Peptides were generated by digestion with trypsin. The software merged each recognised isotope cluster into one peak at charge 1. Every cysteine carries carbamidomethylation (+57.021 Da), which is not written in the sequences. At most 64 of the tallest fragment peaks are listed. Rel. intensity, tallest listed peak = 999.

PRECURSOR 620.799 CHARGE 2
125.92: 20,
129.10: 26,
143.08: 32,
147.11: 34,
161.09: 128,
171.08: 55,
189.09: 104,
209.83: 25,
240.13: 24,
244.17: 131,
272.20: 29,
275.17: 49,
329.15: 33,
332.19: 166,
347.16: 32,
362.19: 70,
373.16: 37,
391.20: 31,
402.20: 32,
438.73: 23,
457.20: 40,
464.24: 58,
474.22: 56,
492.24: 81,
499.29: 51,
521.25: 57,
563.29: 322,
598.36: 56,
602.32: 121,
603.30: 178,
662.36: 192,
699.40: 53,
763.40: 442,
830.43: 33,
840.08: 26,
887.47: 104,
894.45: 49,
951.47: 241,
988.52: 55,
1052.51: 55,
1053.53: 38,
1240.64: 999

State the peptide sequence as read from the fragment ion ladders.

The precursor, m/z 620.799 with charge state 2+, has neutral mass 1239.583 Da.

The y-ion series, read from the C-terminus, with a start of 19.018 (water plus a proton):
y1 147.11: +128.09 = K
y2 244.17: +97.06 = P
y3 391.20: +147.03 = M(+15.99)
y5 563.29: +172.09 = perhaps A + T (order unknown)
y6 662.36: +99.07 = V
y7 763.40: +101.04 = T
y8 894.45: +131.05 = M
y9 951.47: +57.02 = G
y10 1052.51: +101.04 = T
Subtract the last y ion from the whole peptide (MH+): 188.08 = perhaps G + M, or S + T (order unknown)

b ladder, starting at 1.007 for a proton, read from the N-terminus:
b2 189.09: +188.08 = perhaps S + T (order unknown)
b4 347.16: +158.07 = perhaps A + S, or G + T (order unknown)

Reading, N- to C-terminus: <gap 188.08>TGMTV<gap 172.09>M[Oxidation]PK (unresolved stretches are given as masses).

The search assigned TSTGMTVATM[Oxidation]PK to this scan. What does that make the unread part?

- TS: calculated 188.080, observed 188.08
- AT: calculated 172.085, observed 172.09
Peptide mass: 1239.584 Da (calculated).

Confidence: confident, 99%
Annotation: 763.40 y7; 563.29 y5; 951.47 y9; 662.36 y6; 244.17 y2; 161.09 a2; 887.47 y9-CH4SO; 189.09 b2; 598.36 y6-CH4SO; 1052.51 y10; 171.08 b2-H2O; 699.40 y7-CH4SO; 499.29 y5-CH4SO; 894.45 y8; 147.11 y1; 329.15 b4-H2O; 347.16 b4; 391.20 y3; 129.10 y1-H2O